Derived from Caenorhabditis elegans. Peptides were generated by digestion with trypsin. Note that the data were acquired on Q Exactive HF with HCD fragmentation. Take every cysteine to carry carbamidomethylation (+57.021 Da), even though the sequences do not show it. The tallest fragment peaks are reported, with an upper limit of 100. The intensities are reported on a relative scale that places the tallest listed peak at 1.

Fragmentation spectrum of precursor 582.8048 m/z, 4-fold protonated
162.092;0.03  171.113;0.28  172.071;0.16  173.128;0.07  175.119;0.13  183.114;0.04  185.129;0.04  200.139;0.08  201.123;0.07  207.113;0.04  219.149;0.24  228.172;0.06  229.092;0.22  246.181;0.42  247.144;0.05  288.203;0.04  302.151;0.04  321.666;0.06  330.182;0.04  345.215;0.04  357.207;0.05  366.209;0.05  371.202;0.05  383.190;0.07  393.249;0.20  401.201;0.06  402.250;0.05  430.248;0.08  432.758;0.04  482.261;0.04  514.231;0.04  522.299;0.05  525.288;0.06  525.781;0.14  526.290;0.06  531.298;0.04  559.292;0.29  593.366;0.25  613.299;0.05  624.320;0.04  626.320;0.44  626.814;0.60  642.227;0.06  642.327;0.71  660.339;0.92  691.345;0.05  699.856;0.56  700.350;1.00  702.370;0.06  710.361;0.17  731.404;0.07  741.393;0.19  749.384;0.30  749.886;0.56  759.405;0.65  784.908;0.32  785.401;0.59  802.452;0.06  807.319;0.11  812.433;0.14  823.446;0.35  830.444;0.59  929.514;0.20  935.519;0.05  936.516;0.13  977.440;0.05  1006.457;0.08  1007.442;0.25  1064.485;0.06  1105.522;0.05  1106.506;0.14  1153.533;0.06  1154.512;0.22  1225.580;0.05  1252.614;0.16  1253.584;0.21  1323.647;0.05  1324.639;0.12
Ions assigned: 171.113 is int. GI, 173.128 is int. TV-CO, 183.114 is int. TV-H2O, 201.123 is int. TV, 207.113 is b4-NH3++, 219.149 is int. VF-CO, 228.172 is y2-H2O, 246.181 is y2, 247.144 is int. VF, 302.151 is int. MGI, 321.666 is b6-H2O++, 371.202 is b7-H2O++, 393.249 is y3, 401.201 is int. GIET, 430.248 is b4, 525.781 is y9++, 531.298 is a5, 559.292 is b5, 593.366 is y5, 626.814 is y11++, 642.327 is b6-H2O, 660.339 is b6, 691.345 is y12-H2O++, 700.350 is y12++, 741.393 is b7-H2O, 749.886 is y13++, 759.405 is b7, 785.401 is y14++, 802.452 is a8, 812.433 is b8-H2O, 830.444 is b8, 929.514 is b9, 1252.614 is y11
Sequence: KMGIETVAVFSDADRN(deam)SLFVK [95%]
Mods: deamidation on N16
Mass error: +3.0 ppm
Intensity explained: 63%
Backbone bonds with an ion: 11 of 20
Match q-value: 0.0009
Protein: Methylcrotonoyl-CoA carboxylase subunit alpha, mitochondrial (mccc-1, O45430)
Protein positions: 40-60
Measured neutral mass: 2327.190 Da
Residues the ladder does not order: K1-I4, S11-D12, A13-N16, S17-L18, V20-K21